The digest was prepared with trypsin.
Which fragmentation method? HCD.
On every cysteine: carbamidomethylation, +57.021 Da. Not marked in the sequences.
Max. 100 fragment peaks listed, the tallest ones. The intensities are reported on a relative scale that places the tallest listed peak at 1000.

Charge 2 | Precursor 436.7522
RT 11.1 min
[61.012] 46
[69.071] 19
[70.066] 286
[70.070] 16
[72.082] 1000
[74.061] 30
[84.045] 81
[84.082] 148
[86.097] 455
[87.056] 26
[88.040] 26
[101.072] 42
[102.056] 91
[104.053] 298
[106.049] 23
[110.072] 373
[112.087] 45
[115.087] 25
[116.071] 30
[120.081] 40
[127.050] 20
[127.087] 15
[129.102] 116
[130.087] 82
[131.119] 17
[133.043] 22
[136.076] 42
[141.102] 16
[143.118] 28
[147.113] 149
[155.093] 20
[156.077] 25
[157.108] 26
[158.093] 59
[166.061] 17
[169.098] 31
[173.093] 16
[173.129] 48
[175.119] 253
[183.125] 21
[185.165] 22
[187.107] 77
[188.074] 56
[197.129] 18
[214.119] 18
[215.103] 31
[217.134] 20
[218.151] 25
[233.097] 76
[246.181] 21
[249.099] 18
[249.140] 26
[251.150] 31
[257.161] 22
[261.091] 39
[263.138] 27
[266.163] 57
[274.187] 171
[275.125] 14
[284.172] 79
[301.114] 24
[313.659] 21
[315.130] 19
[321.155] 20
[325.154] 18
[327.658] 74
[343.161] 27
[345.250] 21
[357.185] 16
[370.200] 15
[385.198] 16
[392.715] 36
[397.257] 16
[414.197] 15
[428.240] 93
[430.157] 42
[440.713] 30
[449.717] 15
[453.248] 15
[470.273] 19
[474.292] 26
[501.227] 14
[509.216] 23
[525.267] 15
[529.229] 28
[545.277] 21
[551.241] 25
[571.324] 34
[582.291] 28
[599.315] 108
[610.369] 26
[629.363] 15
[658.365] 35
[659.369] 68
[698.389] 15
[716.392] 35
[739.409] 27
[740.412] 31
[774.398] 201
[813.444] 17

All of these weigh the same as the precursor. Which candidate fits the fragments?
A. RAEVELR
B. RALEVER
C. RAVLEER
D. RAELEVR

Answer: D, RAELEVR. Matching b and y ions: 4 for A, 4 for B, 3 for C and 7 for D.

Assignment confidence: highly likely
Fragment ions:
| m/z | ion |
|---|---|
| 72.082 | Imm-V |
| 84.045 | Imm-E-H2O |
| 86.097 | Imm-L/I |
| 102.056 | Imm-E |
| 112.087 | Imm-R-NH3 |
| 157.108 | y1-H2O |
| 158.093 | y1-NH3 |
| 175.119 | y1 |
| 257.161 | y2-NH3 |
| 274.187 | y2 |
| 357.185 | b3 |
| 428.240 | p-NH3^2 |
| 453.248 | b4-NH3 |
| 470.273 | b4 |
| 571.324 | a5 |
| 582.291 | b5-NH3 |
| 599.315 | b5 |
| 698.389 | b6 |
| 716.392 | y6 |